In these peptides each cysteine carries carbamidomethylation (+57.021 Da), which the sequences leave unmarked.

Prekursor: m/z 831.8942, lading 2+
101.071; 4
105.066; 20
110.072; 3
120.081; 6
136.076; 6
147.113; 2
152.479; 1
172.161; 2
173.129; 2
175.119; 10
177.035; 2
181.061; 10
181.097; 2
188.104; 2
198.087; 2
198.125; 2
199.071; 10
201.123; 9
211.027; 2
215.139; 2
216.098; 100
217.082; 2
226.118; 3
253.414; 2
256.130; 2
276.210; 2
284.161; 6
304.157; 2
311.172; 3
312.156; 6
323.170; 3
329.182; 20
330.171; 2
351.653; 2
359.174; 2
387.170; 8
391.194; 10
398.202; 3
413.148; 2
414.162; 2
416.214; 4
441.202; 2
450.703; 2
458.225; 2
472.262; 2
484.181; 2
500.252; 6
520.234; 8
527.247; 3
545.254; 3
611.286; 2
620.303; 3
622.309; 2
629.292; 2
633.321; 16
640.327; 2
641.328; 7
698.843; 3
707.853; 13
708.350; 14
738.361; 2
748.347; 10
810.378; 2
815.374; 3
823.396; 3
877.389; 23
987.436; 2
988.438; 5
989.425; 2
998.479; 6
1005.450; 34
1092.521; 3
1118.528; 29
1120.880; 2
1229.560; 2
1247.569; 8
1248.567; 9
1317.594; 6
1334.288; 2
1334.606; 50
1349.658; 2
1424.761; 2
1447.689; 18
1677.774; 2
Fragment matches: 175.119 [y1+ +R] | 304.157 [y2+ +E] | 391.194 [y3+ +S] | 520.234 [y4+ +E] | 633.321 [y5+ +L] | 748.347 [y6+ +D] | 877.389 [y7+ +E] | 1005.450 [y8+ +Q] | 1118.528 [y9+ +L] | 1247.569 [y10+ +E] | 1334.606 [y11+ +S] | 1447.689 [y12+ +I] | 216.098 [b2+ +SQ] | 329.182 [b3+ +I] | 416.214 [b4+ +S] | 545.254 [b5+ +E] | 987.436 [y8-H2O+] | 1229.560 [y10-H2O+] | 198.087 [b2-H2O+] | 199.071 [b2-NH3+] | 311.172 [b3-H2O+] | 312.156 [b3-NH3+] | 398.202 [b4-H2O+] | 527.247 [b5-H2O+] | 640.327 [b6-H2O+] | 188.104 [a2+] | 173.129 [internal-IS-CO] | 201.123 [internal-IS] | 217.082 [internal-SE] | 458.225 [internal-QISE] | 101.071 [immonium Q] | 1248.567 [y10+ isotope]
Putative peptide: SQISELQEDLESER - confident
Monoisotopic mass: 1661.7744 Da
Precursor error: -0.3 ppm
From protein: Myosin-9 (MYH9, P35579)
Location: 1111-1124
Species: Homo sapiens

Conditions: The sample was prepared from Homo sapiens. The sample: method: Q Exactive, LC-MS/MS. Fragmentation was done with HCD.